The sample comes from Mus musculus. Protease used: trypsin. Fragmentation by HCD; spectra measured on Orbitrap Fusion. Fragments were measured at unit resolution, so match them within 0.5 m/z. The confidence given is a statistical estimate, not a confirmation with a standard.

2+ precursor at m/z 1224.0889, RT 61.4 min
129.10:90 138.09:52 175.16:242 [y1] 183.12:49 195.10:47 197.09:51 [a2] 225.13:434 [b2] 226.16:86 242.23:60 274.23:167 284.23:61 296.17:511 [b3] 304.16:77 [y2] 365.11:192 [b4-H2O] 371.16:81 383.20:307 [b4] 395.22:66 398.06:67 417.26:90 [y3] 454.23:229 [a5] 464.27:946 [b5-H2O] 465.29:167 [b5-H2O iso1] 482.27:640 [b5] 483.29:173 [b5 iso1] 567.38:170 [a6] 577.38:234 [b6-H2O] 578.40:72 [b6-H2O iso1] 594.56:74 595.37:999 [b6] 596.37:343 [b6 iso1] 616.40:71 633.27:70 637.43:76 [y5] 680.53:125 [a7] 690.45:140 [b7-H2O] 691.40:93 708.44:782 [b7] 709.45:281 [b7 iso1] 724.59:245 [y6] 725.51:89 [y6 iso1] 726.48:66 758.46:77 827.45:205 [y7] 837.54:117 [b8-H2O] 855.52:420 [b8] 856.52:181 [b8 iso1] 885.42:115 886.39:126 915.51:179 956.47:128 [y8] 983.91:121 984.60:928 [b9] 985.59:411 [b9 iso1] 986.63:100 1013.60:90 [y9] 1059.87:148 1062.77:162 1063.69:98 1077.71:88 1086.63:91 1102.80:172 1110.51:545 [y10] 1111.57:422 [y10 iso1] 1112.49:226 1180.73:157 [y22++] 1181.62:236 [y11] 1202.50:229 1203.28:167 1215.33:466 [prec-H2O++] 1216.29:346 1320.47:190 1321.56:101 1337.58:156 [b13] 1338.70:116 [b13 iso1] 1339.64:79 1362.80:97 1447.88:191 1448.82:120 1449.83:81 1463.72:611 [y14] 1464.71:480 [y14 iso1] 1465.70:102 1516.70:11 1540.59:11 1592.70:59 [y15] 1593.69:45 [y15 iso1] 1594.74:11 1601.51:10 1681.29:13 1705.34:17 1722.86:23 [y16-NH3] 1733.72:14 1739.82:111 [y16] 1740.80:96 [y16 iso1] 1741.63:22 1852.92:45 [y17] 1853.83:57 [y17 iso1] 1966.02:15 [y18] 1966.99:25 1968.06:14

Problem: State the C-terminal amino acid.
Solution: R = arginine.

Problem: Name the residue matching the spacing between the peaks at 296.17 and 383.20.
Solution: Taking the difference yields 87.03, in agreement with serine (S), residue mass 87.03.

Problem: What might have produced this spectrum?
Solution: SHASVIIFEPANAPGECSGYIER 0.99

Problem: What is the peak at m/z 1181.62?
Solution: m/z 1181.62 is due to y11, that is, the last 11 residues (APGECSGYIER), charge 1+.

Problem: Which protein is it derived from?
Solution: Paternally-expressed gene 3 protein (Peg3, Q3URU2), residues 1509 to 1531.

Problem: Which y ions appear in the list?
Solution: y1, y2, y3, y5, y6, y7, y8, y9, y10, y11, y14, y15, y16, y17, y18 and y22.